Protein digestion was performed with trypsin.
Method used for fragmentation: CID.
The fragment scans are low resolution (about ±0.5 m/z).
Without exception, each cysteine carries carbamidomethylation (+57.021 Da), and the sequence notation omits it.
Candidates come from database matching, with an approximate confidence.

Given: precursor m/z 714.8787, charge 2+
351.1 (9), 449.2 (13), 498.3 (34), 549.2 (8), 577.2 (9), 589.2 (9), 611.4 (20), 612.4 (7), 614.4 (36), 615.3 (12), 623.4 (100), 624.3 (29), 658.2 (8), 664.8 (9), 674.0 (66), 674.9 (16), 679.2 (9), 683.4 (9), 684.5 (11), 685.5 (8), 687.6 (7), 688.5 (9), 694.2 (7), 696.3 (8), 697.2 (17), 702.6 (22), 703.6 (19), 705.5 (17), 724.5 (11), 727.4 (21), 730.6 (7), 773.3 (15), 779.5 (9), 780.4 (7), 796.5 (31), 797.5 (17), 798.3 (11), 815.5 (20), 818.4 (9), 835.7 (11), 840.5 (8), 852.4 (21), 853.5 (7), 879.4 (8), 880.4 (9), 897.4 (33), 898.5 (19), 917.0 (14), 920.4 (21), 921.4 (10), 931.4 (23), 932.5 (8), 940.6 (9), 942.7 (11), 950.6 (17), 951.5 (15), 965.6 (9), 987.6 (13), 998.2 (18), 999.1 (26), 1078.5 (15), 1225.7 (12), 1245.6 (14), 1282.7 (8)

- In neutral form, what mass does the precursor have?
  1427.743 Da, calculated as (m/z − 1.00728) × 2.

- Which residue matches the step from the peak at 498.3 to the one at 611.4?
  Measured gap 113.1 versus residue mass 113.1: a match to leucine or isoleucine (L/I).

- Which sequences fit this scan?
    GYDQLQILFFGK	99%

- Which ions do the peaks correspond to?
    498.3 y4
  931.4 b8
  852.4 y7
  611.4 y5
  1078.5 b9
  1225.7 b10
  724.5 y6
  965.6 y8
  577.2 b5
  351.1 y3
  818.4 b7
  932.5 b8 M+1
  549.2 a5
  1282.7 b11
  853.5 y7 M+1
  612.4 y5 M+1

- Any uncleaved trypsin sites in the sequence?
  Missed cleavages: none.

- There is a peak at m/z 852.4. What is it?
  The annotation at m/z 852.4 is y7, which stands for the last 7 residues (QILFFGK), charge 1+.